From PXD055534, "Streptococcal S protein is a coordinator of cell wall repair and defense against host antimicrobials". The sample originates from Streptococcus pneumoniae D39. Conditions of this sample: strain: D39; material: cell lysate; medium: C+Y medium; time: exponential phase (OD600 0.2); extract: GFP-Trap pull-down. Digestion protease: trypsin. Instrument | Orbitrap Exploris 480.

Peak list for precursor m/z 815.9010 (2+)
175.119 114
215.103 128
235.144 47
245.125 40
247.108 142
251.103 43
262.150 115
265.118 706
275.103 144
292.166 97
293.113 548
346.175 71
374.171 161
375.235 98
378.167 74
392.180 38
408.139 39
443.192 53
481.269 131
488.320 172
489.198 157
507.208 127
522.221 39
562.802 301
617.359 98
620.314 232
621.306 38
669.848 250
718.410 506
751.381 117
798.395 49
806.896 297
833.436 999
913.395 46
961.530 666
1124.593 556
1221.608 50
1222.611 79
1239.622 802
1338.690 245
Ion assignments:
175.119  y1
262.150  y2
375.235  y3
488.320  y4
617.359  y5
718.410  y6
833.436  y7
961.530  y8
481.269  y8++
1124.593  y9
562.802  y9++
1239.622  y10
620.314  y10++
1338.690  y11
669.848  y11++
751.381  y12++
293.113  b2
392.180  b3
507.208  b4
913.395  b7
245.125  y2-NH3
1221.608  y10-H2O
275.103  b2-H2O
374.171  b3-H2O
489.198  b4-H2O
265.118  a2
806.896  precursor-H2O++
215.103  VD internal
292.166  YK internal
378.167  YVD internal
522.221  DYKD internal
Putative peptide: EYVDYKDTELLSR
Probability correct: 99%
Mods: none
Formula: C72H111N17O26
Mass error: -0.7 ppm
Backbone bonds with an ion: 12 of 12
From protein: Small ribosomal subunit protein bS18 (rpsR, Q04JL0)
Protein's organism: Streptococcus pneumoniae
Residues whose order the peaks leave open: none